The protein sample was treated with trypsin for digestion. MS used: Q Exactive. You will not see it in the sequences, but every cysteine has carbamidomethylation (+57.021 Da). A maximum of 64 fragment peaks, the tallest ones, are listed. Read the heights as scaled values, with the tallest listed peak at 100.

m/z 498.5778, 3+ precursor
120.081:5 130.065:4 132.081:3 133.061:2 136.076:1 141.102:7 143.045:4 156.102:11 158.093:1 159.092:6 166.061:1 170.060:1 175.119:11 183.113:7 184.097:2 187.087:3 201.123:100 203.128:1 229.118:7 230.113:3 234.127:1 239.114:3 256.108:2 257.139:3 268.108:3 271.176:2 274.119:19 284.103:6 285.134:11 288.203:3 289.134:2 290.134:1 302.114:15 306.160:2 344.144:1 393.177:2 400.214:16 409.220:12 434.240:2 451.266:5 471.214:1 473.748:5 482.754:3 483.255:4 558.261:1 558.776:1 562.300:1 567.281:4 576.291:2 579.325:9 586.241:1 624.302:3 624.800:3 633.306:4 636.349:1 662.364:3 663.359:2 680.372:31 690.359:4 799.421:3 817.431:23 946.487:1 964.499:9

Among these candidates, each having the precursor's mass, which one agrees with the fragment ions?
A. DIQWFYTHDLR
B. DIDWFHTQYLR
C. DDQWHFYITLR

Option: B; peptide: DIDWFHTQYLR. The b and y ions that match come to 4 for A, 12 for B and 2 for C.

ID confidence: secure, 99%
Annotation:
  120.081 F immonium
  136.076 Y immonium
  158.093 y1-NH3
  159.092 W immonium
  175.119 y1
  201.123 a2
  229.118 b2
  230.113 internal-TQ
  239.114 internal-HT
  257.139 internal-FH-CO
  271.176 y2-NH3
  274.119 internal-DW-CO
  285.134 internal-FH
  288.203 y2
  302.114 internal-DW
  344.144 b3
  393.177 internal-TQY
  400.214 y6-H2O²⁺
  409.220 y6²⁺
  434.240 y3-NH3
  451.266 y3
  471.214 internal-WFH
  473.748 y7-H2O²⁺
  482.754 y7²⁺
  562.300 y4-NH3
  567.281 y8-NH3²⁺
  579.325 y4
  586.241 internal-DWFH
  624.302 y9-H2O²⁺
  624.800 y9-NH3²⁺
  633.306 y9²⁺
  662.364 y5-H2O
  663.359 y5-H2O isotope
  680.372 y5
  799.421 y6-H2O
  817.431 y6
  946.487 y7-H2O
  964.499 y7